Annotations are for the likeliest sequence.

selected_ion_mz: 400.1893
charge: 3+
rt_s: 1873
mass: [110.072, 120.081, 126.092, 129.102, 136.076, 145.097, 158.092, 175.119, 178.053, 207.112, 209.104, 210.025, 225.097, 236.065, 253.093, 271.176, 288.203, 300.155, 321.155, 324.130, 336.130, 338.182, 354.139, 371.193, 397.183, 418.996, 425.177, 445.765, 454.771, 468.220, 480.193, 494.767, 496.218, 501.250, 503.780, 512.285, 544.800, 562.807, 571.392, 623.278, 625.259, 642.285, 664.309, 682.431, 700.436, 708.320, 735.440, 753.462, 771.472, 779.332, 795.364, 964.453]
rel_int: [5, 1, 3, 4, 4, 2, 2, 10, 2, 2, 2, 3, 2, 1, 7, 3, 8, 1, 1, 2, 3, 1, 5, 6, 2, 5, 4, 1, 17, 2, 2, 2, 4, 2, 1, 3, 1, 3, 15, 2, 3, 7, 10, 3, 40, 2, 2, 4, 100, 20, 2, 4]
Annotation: 175.119 [y1 +R], 338.182 [y2 +Y], 501.250 [y3 +Y], 664.309 [y4 +Y], 779.332 [y5 +D], 964.453 [y7 +GK], 158.092 [y1-NH3], 321.155 [y2-NH3], 207.112 [a2], 136.076 [immonium Y]
Sequences that fit:
* AYGKDYYYR, probability 99%
Calculated mass: 1197.5455 Da | Precursor error: +0.5 ppm | Intensity explained: 16% | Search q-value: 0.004

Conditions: Sampled organism(s): Chlamydomonas reinhardtii. Experimental condition: material: isolated lipid droplets; treatment: nitrogen starvation; genotype: abhd1-1 knockout. Proteins were proteolysed with trypsin. Instrument of acquisition: Q Exactive HF.